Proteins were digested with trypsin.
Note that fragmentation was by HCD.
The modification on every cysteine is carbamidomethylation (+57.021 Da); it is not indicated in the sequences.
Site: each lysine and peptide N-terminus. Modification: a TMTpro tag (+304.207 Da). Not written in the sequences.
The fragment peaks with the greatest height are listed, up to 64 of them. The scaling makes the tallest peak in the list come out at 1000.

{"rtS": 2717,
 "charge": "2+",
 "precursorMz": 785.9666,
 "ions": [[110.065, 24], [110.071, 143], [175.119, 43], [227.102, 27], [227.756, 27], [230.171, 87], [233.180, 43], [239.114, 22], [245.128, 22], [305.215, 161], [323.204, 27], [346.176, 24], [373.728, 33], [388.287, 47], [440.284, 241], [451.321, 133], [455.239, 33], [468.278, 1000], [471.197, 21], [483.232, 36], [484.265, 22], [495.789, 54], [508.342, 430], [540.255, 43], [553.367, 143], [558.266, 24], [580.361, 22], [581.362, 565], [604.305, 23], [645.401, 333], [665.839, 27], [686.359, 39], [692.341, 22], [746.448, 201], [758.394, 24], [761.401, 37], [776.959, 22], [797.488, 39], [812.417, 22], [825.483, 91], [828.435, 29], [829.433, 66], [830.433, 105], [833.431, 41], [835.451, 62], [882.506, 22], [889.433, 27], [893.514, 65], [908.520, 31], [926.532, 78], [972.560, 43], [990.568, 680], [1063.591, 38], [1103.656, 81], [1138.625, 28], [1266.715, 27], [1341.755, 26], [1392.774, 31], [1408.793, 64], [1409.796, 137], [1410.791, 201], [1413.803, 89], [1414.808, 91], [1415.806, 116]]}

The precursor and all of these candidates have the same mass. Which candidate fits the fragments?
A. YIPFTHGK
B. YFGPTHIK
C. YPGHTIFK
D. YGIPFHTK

The peptide is YIPFTHGK (A).

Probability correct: 0.99
Labelled peaks:
451.321,y1
508.342,y2
645.401,y3
746.448,y4
373.728,y4++
893.514,y5
990.568,y6
495.789,y6++
1103.656,y7
468.278,b1
581.362,b2
825.483,b4
926.532,b5
1063.591,b6
972.560,y6-H2O
908.520,b5-H2O
440.284,a1
553.367,a2
797.488,a4
776.959,precursor-H2O++
239.114,internal TH
245.128,internal PF
346.176,internal PFT
483.232,internal PFTH
540.255,internal PFTHG
110.071,immonium H
305.215,whole tag